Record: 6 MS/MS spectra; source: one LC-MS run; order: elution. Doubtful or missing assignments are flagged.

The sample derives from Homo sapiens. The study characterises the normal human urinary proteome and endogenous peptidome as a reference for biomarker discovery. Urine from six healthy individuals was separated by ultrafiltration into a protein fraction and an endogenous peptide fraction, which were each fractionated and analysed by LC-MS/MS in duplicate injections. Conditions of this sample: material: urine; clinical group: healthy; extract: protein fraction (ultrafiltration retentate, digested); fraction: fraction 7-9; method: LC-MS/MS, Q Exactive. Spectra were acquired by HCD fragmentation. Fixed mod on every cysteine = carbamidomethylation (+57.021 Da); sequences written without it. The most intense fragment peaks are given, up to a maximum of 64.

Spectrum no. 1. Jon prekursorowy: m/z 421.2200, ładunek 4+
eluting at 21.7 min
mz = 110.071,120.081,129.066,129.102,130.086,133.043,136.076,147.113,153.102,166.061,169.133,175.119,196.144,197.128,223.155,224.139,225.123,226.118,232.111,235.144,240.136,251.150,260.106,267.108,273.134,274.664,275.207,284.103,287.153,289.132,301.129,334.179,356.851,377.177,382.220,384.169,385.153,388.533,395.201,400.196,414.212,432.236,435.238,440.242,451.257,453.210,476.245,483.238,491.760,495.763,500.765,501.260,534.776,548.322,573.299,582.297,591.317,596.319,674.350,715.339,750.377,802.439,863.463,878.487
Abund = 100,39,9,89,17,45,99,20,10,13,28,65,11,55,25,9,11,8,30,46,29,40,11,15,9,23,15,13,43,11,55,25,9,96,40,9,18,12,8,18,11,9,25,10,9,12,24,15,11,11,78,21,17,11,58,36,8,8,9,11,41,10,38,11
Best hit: QLCVLHEKTPVSDR - probable
Calculated mass: 1680.8617 Da
Peak labels: immonium H at 110.071, y3 at 377.177, y1 at 175.119, y5 at 573.299, immonium C(cam) at 133.043, y5(2+) at 287.153, y4 at 476.245, b3-NH3 at 385.153, y9(2+) at 534.776, b4-H2O at 483.238, b2-NH3 at 225.123, b8-H2O(2+) at 495.763, y7 at 802.439, b3-H2O at 384.169, b2-H2O at 224.139, y6 at 674.350, y9(3+) at 356.851, int(HEK) at 395.201, y10(2+) at 591.317, b5-H2O at 596.319

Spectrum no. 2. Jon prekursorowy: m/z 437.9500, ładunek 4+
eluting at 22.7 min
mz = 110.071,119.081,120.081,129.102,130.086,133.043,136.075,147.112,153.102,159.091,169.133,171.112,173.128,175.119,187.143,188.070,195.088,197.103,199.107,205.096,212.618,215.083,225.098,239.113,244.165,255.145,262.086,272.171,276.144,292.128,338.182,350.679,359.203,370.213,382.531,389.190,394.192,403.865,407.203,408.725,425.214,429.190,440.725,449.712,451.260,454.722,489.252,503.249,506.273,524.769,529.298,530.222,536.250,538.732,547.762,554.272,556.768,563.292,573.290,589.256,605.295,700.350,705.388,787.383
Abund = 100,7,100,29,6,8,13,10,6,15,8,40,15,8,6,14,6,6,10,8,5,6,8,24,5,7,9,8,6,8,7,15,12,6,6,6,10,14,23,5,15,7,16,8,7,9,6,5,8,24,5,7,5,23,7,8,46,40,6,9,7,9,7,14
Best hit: HTVSFTCESHGFSPR - confident
Calculated mass: 1747.7737 Da
Peak labels: immonium F at 120.081, immonium H at 110.071, y5 at 563.292, b2 at 239.113, b4-H2O at 407.203, y9(2+) at 538.732, b4 at 425.214, y6(2+) at 350.679, y7 at 787.383, y3 at 359.203, y7(2+) at 394.192, int(TC) at 262.086, y10(2+) at 589.256, y6 at 700.350, y1 at 175.119, immonium C(cam) at 133.043, b5-H2O at 554.272, y8-H2O(2+) at 449.712, y4 at 506.273, int(GF) at 205.096, y2 at 272.171, int(GFS) at 292.128, int(SH) at 225.098, y9-NH3(2+) at 530.222, y2-NH3 at 255.145, b3 at 338.182, int(SHGF) at 429.190, int(HG) at 195.088, int(SH-CO) at 197.103

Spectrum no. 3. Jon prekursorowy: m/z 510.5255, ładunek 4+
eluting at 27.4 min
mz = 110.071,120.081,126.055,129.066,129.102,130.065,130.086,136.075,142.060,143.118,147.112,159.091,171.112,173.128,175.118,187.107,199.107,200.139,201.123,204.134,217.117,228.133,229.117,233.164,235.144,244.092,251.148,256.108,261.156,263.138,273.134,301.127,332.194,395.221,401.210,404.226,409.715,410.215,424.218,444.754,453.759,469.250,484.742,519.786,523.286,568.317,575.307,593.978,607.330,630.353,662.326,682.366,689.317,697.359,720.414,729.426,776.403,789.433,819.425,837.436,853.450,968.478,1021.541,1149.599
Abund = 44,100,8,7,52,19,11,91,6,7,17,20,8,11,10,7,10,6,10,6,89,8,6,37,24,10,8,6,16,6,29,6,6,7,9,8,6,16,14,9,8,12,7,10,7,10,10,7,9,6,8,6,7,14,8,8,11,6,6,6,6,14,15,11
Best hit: FLGAVEEAKKEGGTVVYGGK - probable
Calculated mass: 2038.0735 Da
Peak labels: immonium F at 120.081, immonium Y at 136.075, y1-H2O at 129.102, a2 at 233.164, y1 at 147.112, b2 at 261.156, y4 at 424.218, y1-NH3 at 130.086, y15(2+) at 776.403, int(EGG) at 244.092, int(GAV) at 228.133, y2-NH3 at 187.107, y5 at 523.286, y9 at 837.436, y2 at 204.134
Further peaks fit a co-eluting peptide: NWYVDGVEVHNAK [z=3] - b2 at 301.127, y3 at 332.194, y4 at 469.250, y5 at 568.317, y6 at 697.359, y8 at 853.450, y9 at 968.478

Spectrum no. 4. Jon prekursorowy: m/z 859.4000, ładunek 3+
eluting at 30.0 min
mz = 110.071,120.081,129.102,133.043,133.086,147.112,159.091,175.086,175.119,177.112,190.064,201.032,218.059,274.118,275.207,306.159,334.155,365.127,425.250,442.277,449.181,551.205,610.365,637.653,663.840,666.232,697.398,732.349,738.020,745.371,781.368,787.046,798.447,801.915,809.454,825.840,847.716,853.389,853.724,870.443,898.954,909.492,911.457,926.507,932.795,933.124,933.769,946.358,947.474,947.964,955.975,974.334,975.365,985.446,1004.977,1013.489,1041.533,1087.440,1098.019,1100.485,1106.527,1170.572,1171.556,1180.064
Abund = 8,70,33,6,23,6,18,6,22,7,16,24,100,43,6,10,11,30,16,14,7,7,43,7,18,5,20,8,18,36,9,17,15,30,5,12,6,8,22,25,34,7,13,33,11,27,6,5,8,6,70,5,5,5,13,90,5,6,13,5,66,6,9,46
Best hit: GCFWDNGHLYREDQTSPAPGLR - confident
Calculated mass: 2575.1663 Da
Peak labels: b2 at 218.059, y18(2+) at 1013.489, immonium F at 120.081, y17(2+) at 955.975, y19(2+) at 1106.527, y20(2+) at 1180.064, y6 at 610.365, y13(2+) at 745.371, y16(2+) at 898.954, y9 at 926.507, y14(2+) at 801.915, b3 at 365.127, y15(2+) at 870.443, y1 at 175.119, p-NH3(3+) at 853.724, y7 at 697.398, immonium W at 159.091, y19(3+) at 738.020, y12(2+) at 663.840, y20(3+) at 787.046, y4-NH3 at 425.250, a2 at 190.064, y8 at 798.447, y4 at 442.277, y19-NH3(2+) at 1098.019, y18-NH3(2+) at 1004.977, b13(2+) at 825.840, int(FW) at 334.155, int(FW-CO) at 306.159, y20-NH3(2+) at 1171.556, immonium H at 110.071, p-H2O(3+) at 853.389, int(FWD) at 449.181, b4 at 551.205, y11 at 1170.572, b9 at 1087.440, immonium C(cam) at 133.043, y10 at 1041.533, b5 at 666.232

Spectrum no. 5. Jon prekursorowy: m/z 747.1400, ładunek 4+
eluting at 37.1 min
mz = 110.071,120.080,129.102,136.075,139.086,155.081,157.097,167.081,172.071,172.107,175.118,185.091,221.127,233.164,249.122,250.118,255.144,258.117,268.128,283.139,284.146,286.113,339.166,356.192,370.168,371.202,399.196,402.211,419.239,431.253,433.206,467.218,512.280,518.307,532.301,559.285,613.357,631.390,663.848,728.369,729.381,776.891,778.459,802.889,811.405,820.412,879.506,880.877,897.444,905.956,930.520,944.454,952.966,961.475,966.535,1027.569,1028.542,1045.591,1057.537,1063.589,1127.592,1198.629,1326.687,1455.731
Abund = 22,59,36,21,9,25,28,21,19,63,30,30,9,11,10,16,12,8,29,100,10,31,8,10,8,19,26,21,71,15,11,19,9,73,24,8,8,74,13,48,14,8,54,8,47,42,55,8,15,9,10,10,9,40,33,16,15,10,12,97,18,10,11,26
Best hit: GNNIILEHHVAQEPSPGQPSTFIVPFR picked at isotope +1 - probable
Calculated mass: 2983.5304 Da
Peak labels: int(PGQ) at 283.139, y9 at 1063.589, y5 at 631.390, y4 at 518.307, y3 at 419.239, immonium F at 120.080, y7 at 879.506, y6 at 778.459, b13(2+) at 728.369, b15-H2O(2+) at 811.405, b15(2+) at 820.412, b18(2+) at 961.475, y8 at 966.535, b3 at 286.113, y1 at 175.118, int(PS) at 185.091, int(PS-CO) at 157.097, b13 at 1455.731, b4 at 399.196, int(PG) at 155.081, y9(2+) at 532.301, immonium H at 110.071, y3-NH3 at 402.211, int(PS-H2O) at 167.081, a4 at 371.202, b2 at 172.071, b10 at 1127.592, b17(2+) at 897.444, y7-H2O(2+) at 431.253, b12(2+) at 663.848, int(PSTF) at 433.206, b12 at 1326.687, int(TF) at 249.122, b11 at 1198.629, b5 at 512.280, int(TF-CO) at 221.127, b18-NH3(2+) at 952.966, a3 at 258.117, int(SPGQ) at 370.168, int(PSPG) at 339.166, b14(2+) at 776.891

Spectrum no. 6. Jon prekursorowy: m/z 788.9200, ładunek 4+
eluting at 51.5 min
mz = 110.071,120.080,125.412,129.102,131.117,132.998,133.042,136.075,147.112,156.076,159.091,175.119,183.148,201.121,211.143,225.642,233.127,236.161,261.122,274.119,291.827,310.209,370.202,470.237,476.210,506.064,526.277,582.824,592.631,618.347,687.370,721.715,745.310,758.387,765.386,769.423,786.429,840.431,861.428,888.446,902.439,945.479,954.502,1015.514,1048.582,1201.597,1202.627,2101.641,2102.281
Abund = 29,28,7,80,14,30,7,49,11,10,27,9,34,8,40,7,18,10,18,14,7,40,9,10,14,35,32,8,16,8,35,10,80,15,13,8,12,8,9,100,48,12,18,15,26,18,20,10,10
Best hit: LCGPSKPTLPLVIPYSQVWIHFVTNER picked at isotope +1 - likely / LCGPSKPTLPLVIPYSQ(+0.98)VWIHFVTNER - unlikely
Peak labels, taking the likeliest candidate: y14(2+) at 888.446, immonium Y at 136.075, y7 at 902.439, int(PLV) at 310.209, b10(2+) at 526.277, immonium H at 110.071, immonium F at 120.080, immonium W at 159.091, y9 at 1201.597, b9 at 954.502, y14(3+) at 592.631, y8 at 1015.514, y12(2+) at 758.387, int(PYSQ) at 476.210, b2 at 274.119, y6 at 765.386, y1 at 175.119, b11(2+) at 582.824, immonium C(cam) at 133.042